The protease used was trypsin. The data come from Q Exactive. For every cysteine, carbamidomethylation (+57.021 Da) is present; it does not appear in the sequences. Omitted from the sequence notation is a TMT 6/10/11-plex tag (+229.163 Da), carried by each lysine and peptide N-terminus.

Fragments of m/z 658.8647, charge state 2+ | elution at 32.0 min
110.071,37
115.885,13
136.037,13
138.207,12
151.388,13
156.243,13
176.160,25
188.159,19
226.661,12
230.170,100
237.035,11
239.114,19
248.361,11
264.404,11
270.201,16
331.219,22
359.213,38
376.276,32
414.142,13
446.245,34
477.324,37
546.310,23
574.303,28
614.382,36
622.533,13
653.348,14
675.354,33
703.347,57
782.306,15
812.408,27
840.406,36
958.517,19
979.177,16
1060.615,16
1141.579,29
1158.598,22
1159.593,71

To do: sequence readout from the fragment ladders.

Precursor: m/z 658.8647; charge: 2+; neutral mass: 1315.715 Da.

y series (read from the C-terminus; start 19.018, water plus a proton):
y1 376.276: +357.258 = K(+229.16)
y2 477.324: +101.048 = T
y3 614.382: +137.058 = H
y? 958.517: +344.135 = an unresolved gap
Last y ion to whole peptide (MH+): 358.21 = E with the terminal +229.16

Series: b; read from: N-terminus; start: a proton (1.007):
b1 359.213: +358.206 = E with the terminal +229.16
b2 446.245: +87.032 = S
b3 574.303: +128.058 = Q
b4 703.347: +129.044 = E
b5 840.406: +137.059 = H
Beyond the last b ion, up to the whole peptide (MH+, less water): 458.31 = a gap that may be K(+229.16) + T (this step gives no order)

Calculated mass 1315.714 Da; matched peptide ESQEHTK.

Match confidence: firm, 99%
Fragment matches: H immonium at 110.071 | tag ion at 230.170 | HT internal at 239.114 | a1 at 331.219 | b1 at 359.213 | y1 at 376.276 | b2 at 446.245 | y2 at 477.324 | a3 at 546.310 | b3 at 574.303 | y3 at 614.382 | a4 at 675.354 | b4 at 703.347 | a5 at 812.408 | b5 at 840.406 | y6 at 958.517